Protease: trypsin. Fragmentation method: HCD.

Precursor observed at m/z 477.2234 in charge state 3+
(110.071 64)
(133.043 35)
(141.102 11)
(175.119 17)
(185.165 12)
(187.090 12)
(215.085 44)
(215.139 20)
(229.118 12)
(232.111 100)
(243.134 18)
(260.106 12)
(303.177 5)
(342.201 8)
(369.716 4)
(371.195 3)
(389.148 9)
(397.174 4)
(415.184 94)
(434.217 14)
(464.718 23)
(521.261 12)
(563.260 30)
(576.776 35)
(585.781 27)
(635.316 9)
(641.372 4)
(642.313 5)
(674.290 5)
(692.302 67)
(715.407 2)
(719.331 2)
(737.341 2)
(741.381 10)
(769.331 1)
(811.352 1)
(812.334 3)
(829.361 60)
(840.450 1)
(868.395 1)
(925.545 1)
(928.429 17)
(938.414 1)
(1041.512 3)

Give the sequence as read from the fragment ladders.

The precursor's neutral mass is 1428.648 Da, given m/z 477.2234 and charge 3+.

y series, C-terminal residue first, counted from water plus a proton (19.018):
y1 175.119: +156.101 = R
y2 303.177: +128.058 = Q
y3 434.217: +131.040 = M
y4 563.260: +129.043 = E
y5 692.302: +129.042 = E
y6 829.361: +137.059 = H
y7 928.429: +99.068 = V
y8 1041.512: +113.083 = L/I
MH+ exceeds the last y ion by 388.14, corresponding to residues left unassigned

b ions: N-terminus first, starting mass one proton (1.007):
b2 260.106: +259.099 = a gap that could be C(+57.02) + V, or M + Q
b3 389.148: +129.042 = E

From these steps alone: [259.099]ELVHEEMQR. L = Leu or Ile.

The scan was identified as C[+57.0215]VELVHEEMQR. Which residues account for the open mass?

259.099 = C[+57.0215]V (calculated 259.099)
The whole peptide comes to 1428.649 Da, against 1428.648 measured.

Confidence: secure, 99%
Fragment assignments: 175.119 -> y1; 303.177 -> y2; 434.217 -> y3; 563.260 -> y4; 692.302 -> y5; 829.361 -> y6; 415.184 -> y6^2; 928.429 -> y7; 464.718 -> y7^2; 1041.512 -> y8; 521.261 -> y8^2; 585.781 -> y9^2; 635.316 -> y10^2; 260.106 -> b2; 389.148 -> b3; 674.290 -> y5-18; 811.352 -> y6-18; 812.334 -> y6-17; 576.776 -> y9-18^2; 133.043 -> a1; 232.111 -> a2; 215.139 -> internal EL-28; 229.118 -> internal VE; 243.134 -> internal EL; 342.201 -> internal VEL; 110.071 -> imm(H)